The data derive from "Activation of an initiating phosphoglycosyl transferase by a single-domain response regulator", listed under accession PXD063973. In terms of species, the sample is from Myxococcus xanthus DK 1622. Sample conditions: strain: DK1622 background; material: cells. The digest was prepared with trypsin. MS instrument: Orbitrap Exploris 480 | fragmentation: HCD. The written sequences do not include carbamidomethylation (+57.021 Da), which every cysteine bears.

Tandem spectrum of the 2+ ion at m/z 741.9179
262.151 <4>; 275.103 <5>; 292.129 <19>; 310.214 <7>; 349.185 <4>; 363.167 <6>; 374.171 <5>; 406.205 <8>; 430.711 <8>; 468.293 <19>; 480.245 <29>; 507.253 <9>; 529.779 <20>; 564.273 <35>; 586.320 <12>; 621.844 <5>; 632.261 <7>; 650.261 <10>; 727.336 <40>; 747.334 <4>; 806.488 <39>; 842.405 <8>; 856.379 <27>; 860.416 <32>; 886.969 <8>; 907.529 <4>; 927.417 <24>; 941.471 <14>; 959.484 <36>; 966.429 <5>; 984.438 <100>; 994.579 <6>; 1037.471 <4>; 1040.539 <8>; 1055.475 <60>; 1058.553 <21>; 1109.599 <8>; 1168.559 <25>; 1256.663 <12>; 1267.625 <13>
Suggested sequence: LLFDSTPAGLPPVR
Estimated probability: 0.90
Modified residues: none; Formula: C69H111N17O19; Error: -2.0 ppm; Backbone bonds with an ion: 6 of 13; From protein: Beta-ketoacyl synthase N-terminal domain-containing protein (MXAN_2097, Q1DAJ8); Position in protein: 250-263
Peak labels:
y4	468.293
y8	806.488
y9	907.529
y10	994.579
y11	1109.599
y12	1256.663
Apparently also in the isolation window: YQAEGTPLVVLAGAEYGTGSSR (3+), giving y2 262.151, b2 292.129, y3 349.185, b3 363.167, y4 406.205, y5 507.253, y6 564.273, y7 727.336, b7 747.334, y8 856.379, b8 860.416, y9 927.417, b9 959.484, y10 984.438, y11 1055.475, b10 1058.553, y12 1168.559, y13 1267.625